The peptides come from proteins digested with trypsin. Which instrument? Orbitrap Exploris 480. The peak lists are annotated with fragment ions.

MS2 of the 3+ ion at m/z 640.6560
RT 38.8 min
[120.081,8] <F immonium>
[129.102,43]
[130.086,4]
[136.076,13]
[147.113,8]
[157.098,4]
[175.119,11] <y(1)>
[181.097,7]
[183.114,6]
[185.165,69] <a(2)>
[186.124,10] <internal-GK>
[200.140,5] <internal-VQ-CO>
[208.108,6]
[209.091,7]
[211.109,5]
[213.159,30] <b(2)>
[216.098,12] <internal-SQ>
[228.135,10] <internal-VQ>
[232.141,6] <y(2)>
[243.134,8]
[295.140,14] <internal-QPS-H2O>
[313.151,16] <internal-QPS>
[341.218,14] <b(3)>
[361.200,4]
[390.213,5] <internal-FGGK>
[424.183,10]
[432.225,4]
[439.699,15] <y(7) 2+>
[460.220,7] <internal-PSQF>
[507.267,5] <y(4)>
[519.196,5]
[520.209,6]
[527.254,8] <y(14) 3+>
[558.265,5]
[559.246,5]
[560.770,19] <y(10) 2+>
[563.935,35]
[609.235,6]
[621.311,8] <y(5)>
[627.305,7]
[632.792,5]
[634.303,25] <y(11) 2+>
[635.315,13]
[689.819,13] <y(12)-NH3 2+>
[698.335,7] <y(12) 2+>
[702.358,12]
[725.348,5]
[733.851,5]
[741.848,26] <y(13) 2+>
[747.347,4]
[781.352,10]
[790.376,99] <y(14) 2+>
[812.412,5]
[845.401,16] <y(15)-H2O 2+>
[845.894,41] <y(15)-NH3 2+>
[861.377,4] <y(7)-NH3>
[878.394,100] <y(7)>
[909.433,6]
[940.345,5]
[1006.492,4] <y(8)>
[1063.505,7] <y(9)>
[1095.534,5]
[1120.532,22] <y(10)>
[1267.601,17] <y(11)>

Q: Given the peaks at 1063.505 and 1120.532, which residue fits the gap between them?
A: Gap 57.027: glycine (G), residue mass 57.021.

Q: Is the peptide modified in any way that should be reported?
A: Yes (carbamidomethylation on C12).

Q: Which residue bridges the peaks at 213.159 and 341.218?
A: Spacing 128.059 -> glutamine (Q), residue mass 128.059.

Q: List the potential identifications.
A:
1. LVQPSQFGGKPC[Carbamidomethyl]NFQGR (confidence 99%)